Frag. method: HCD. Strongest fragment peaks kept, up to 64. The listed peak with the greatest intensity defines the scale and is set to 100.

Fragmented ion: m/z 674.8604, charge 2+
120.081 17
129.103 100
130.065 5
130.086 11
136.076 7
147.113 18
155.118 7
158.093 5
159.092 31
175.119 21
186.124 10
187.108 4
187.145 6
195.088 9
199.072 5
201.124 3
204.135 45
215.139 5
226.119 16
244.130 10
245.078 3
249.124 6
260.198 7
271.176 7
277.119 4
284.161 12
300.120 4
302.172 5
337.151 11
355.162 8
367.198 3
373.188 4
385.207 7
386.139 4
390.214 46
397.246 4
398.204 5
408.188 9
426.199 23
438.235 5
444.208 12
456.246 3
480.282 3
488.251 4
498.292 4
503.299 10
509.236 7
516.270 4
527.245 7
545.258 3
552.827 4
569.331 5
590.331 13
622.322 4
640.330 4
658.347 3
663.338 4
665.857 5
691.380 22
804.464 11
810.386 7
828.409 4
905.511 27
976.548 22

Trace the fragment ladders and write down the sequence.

The precursor appears at m/z 674.8604 with charge 2+; its neutral mass is 1347.706 Da.

We read the y series from the C-terminus, starting from water plus a proton (19.018):
y1 147.113: +128.095 = K
y2 204.135: +57.022 = G
y3 390.214: +186.079 = W
y4 503.299: +113.085 = L/I
y5 590.331: +87.032 = S
y6 691.380: +101.049 = T
y7 804.464: +113.084 = L/I
y8 905.511: +101.047 = T
y9 976.548: +71.037 = A
Interval from the last y ion to the full peptide (MH+): 372.17 = a mass that would fit W + W

b ladder, starting at 1.007 for a proton, read from the N-terminus:
b2 245.078: +244.071 = a gap, perhaps D + E, or M(+15.99) + P
b4 444.208: +199.130 = a gap, perhaps A + K
b5 545.258: +101.050 = T
b6 658.347: +113.089 = L/I

Across the two ladders, b 245.078 to the complement of y 976.548: 128.09 = K

Reading, N- to C-terminus: [244.071]KATLTSLWGK (unresolved stretches are given as masses). Any L could be I.

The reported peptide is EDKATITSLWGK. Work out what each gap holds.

ED weighs 244.070, for the gap of 244.071.
The peptide's calculated mass is 1347.703 Da.

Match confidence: 99%
Peak labels:
m/z 147.11: y1+
m/z 204.14: y2+
m/z 390.21: y3+
m/z 503.30: y4+
m/z 590.33: y5+
m/z 691.38: y6+
m/z 804.46: y7+
m/z 905.51: y8+
m/z 976.55: y9+
m/z 552.83: y10++
m/z 245.08: b2+
m/z 444.21: b4+
m/z 545.26: b5+
m/z 658.35: b6+
m/z 129.10: y1-H2O+
m/z 130.09: y1-NH3+
m/z 186.12: y2-H2O+
m/z 187.11: y2-NH3+
m/z 373.19: y3-NH3+
m/z 355.16: b3-H2O+
m/z 426.20: b4-H2O+
m/z 527.25: b5-H2O+
m/z 640.33: b6-H2O+
m/z 828.41: b8-H2O+
m/z 665.86: parent-H2O++
m/z 187.15: int(TI-CO)
m/z 201.12: int(SL)
m/z 215.14: int(TI)
m/z 244.13: int(DK)
m/z 284.16: int(ITS-H2O)
m/z 302.17: int(ITS)
m/z 488.25: int(TSLW)
m/z 159.09: W immonium